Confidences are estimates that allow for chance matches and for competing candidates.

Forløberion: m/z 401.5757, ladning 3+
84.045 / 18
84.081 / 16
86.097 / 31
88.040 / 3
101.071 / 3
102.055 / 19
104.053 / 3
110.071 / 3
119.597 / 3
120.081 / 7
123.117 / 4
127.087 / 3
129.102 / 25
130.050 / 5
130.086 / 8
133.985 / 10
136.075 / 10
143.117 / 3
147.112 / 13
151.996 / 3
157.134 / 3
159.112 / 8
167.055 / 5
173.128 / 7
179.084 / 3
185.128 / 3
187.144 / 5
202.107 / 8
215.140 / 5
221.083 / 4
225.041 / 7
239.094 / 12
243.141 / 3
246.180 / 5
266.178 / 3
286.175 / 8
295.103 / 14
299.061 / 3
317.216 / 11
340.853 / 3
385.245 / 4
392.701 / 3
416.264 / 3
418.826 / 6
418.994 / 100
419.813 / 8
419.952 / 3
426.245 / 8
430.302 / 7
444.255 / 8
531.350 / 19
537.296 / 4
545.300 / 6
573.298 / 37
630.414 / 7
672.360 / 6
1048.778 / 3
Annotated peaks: y1 (147.112); y2 (246.180); y3 (317.216); y3(2+) (159.112); y4 (430.302); y5 (531.350); y5(2+) (266.178); y6 (630.414); b4 (444.255); b5 (573.298); b6 (672.360); y1-18 (129.102); y1-17 (130.086); b2-17(2+) (120.081); b4-18 (426.245); a4 (416.264); a5 (545.300); TLA internal (286.175); VTLA internal (385.245); immonium E-18 (84.045); immonium K-17 (84.081); immonium L/I (86.097); immonium E (102.055)
Leading candidate: RVSTEVTLAVK
ID confidence: high, 99%
Formula: C52H95N15O17
Precursor mass error: +1.9 ppm
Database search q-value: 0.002
Taxon: Homo sapiens
Precursor neutral mass: 1201.705 Da
Order taken from the database: R1-T4

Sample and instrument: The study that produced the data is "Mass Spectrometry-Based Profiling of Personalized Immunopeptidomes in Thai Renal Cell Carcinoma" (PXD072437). Source species: Homo sapiens. Sample details: material: kidney tumour tissue; clinical group: renal cell carcinoma; extract: HLA class I immunopeptides (W6/32 immunoprecipitation); fraction: 1. Measurement was carried out with no protease digestion. For these measurements the instrument was Q Exactive HF.